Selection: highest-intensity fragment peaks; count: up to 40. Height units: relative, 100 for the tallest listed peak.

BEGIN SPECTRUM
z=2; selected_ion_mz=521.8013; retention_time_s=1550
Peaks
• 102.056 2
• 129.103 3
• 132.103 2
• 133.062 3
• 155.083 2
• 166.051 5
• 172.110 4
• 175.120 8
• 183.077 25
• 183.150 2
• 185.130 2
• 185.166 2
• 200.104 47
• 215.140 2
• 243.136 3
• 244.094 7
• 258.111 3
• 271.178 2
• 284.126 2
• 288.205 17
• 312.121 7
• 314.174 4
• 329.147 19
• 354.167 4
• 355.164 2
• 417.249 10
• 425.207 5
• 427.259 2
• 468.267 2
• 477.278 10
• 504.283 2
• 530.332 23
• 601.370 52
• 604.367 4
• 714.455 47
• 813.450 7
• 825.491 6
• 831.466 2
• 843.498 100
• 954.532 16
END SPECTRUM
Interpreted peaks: y1 +R = 175.120 | y2 +L = 288.205 | y3 +E = 417.249 | y4 +L = 530.332 | y5 +A = 601.370 | y6 +L = 714.455 | y7 +E = 843.498 | b2 +AQ = 200.104 | b3 +E = 329.147 | y2-NH3 = 271.178 | y7-H2O = 825.491 | y8-NH3 = 954.532 | y8-H2O++ = 477.278 | b2-NH3 = 183.077 | b3-NH3 = 312.121 | b4-NH3 = 425.207 | a2 = 172.110 | LA internal = 185.130 | EL-CO internal = 215.140 | EL internal = 243.136 | QE internal = 258.111 | ELA internal = 314.174 | ELAL internal = 427.259 | imm(E) = 102.056
Putative peptide: AQELALELR
Confidence in the match: 0.99
Mods: none; Theoretical neutral mass: 1041.5819 Da; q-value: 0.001; Measured neutral mass: 1041.588 Da; Residues whose order the peaks leave open: A1-Q2

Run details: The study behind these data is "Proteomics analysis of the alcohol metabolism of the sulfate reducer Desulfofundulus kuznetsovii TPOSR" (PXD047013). This sample is of Desulfofundulus sp. TPOSR origin. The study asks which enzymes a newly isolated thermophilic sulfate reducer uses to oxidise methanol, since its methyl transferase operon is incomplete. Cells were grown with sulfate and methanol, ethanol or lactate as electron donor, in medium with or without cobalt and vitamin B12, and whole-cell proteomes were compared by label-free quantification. The sample: strain: TPOSR (DSM 110707); genome: GCF_011393055.1; material: cells; treatment: methanol (20 mM) as electron donor; time: mid-exponential phase. Protein cleavage by trypsin. Recorded with HCD fragmentation (instrument: Orbitrap Exploris 480).